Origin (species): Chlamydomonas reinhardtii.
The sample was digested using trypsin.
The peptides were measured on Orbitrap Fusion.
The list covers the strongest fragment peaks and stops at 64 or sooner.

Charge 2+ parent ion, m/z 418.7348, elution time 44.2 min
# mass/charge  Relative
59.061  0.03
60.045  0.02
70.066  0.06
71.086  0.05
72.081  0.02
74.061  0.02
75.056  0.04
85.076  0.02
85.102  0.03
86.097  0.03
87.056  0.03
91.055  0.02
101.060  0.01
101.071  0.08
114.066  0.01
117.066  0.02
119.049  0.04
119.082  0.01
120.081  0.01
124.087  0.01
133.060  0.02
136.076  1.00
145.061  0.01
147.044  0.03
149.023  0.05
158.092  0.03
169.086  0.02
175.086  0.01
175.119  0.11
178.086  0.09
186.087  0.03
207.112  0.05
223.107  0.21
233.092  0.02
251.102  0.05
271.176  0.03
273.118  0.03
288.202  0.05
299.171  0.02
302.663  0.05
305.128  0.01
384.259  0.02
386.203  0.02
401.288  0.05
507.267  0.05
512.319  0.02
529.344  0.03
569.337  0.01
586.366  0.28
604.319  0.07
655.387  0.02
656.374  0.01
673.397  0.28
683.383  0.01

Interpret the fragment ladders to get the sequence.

A neutral mass of 835.455 Da follows from the precursor at m/z 418.7348 with charge 2+.

y ions in order from the C-terminus, measured from water plus a proton (19.018):
y1 175.119: +156.101 = R
y2 288.202: +113.083 = L/I
y3 401.288: +113.086 = L/I
y4 529.344: +128.056 = Q
y5 586.366: +57.022 = G
y6 673.397: +87.031 = S
Final y -> MH+: 163.07 = Y

Peptide match YSGQILR; calc. mass 835.455 Da. The mass differences alone cannot distinguish L from I.

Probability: 99%
Peaks accounted for:
175.119 → y1
288.202 → y2
401.288 → y3
529.344 → y4
586.366 → y5
673.397 → y6
251.102 → b2
158.092 → y1-NH3
271.176 → y2-NH3
384.259 → y3-NH3
512.319 → y4-NH3
569.337 → y5-NH3
655.387 → y6-H2O
656.374 → y6-NH3
233.092 → b2-H2O
223.107 → a2
117.066 → int SG-CO
145.061 → int SG
186.087 → int GQ
273.118 → int SGQ
299.171 → int GQI
386.203 → int SGQI
60.045 → Imm-S
86.097 → Imm-L/I
101.071 → Imm-Q
136.076 → Imm-Y